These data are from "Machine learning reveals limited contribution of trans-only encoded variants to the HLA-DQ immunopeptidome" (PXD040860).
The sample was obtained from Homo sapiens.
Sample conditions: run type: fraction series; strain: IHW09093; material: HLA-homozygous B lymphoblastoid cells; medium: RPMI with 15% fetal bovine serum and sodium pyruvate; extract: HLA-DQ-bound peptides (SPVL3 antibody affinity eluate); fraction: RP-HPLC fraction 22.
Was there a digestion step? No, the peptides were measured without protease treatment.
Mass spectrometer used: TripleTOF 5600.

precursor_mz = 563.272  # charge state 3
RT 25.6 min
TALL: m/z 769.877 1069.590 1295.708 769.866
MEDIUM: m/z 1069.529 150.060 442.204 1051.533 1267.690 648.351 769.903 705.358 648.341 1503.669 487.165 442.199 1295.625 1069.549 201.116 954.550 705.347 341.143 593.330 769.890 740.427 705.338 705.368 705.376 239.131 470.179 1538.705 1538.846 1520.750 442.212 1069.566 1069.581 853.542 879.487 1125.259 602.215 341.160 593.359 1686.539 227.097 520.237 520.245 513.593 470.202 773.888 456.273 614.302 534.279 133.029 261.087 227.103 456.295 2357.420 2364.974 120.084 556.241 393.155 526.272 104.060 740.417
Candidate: DLKVHFLTDPENEM
Conf.: 99%
Modified residues: none
Elemental formula: C74H114N18O25S
Monoisotopic mass: 1686.7923 Da
Matched intensity: 32%
Bonds covered: 8 of 13
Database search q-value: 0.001
Species: Homo sapiens
Precursor neutral mass: 1686.794 Da
Residues whose order the peaks leave open: D1-V4, L7-T8, P10-E11
Fragment matches: 150.060 -> y1 +M; 393.155 -> y3 +NE; 456.273 -> b4; 593.330 -> b5 +H; 740.417 -> b6 +F; 954.550 -> b8 +LT; 1069.566 -> b9 +D; 1295.625 -> b11 +PE; 648.341 -> b11 2+; 705.358 -> b12 2+ +N; 1538.705 -> b13 +E; 769.877 -> b13 2+; 261.087 -> y2-H2O; 602.215 -> y5-NH3; 1051.533 -> b9-H2O; 526.272 -> b9-H2O 2+; 1520.750 -> b13-H2O; 201.116 -> a2; 341.143 -> internal PEN